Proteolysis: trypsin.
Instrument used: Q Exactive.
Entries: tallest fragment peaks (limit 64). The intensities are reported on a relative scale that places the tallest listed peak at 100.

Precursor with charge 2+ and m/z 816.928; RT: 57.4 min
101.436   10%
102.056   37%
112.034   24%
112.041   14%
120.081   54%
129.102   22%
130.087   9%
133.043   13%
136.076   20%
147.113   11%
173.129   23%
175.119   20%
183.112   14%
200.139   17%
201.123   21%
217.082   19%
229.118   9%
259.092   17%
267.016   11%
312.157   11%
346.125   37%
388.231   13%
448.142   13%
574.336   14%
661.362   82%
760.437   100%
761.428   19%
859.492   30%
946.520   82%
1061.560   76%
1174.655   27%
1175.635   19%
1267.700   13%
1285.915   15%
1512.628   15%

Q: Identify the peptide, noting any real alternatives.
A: LSEELDSVVSSVVNR
Conf.: 99%

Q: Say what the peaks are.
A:
| m/z | ion |
|---|---|
| 102.06 | Imm-E |
| 173.13 | a2 |
| 175.12 | y1 |
| 183.11 | b2-H2O |
| 201.12 | b2 |
| 217.08 | int(SE) |
| 229.12 | int(LD) |
| 259.09 | int(EE) |
| 312.16 | b3-H2O |
| 346.13 | int(SEE) |
| 388.23 | y3 |
| 574.34 | y5 |
| 661.36 | y6 |
| 760.44 | y7 |
| 859.49 | y8 |
| 946.52 | y9 |
| 1061.56 | y10 |
| 1174.66 | y11 |

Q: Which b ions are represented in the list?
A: b2.

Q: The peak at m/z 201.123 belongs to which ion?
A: The ion b2 gives the peak at m/z 201.123; it corresponds to the first 2 residues (LS), charge 1+.

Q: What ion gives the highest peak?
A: Identity of m/z 760.437: y7 - the last 7 residues (VSSVVNR), charge 1+.

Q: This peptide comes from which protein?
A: Tex protein (TPE_1888, S5ZP07, Treponema pedis), residues 480 to 494.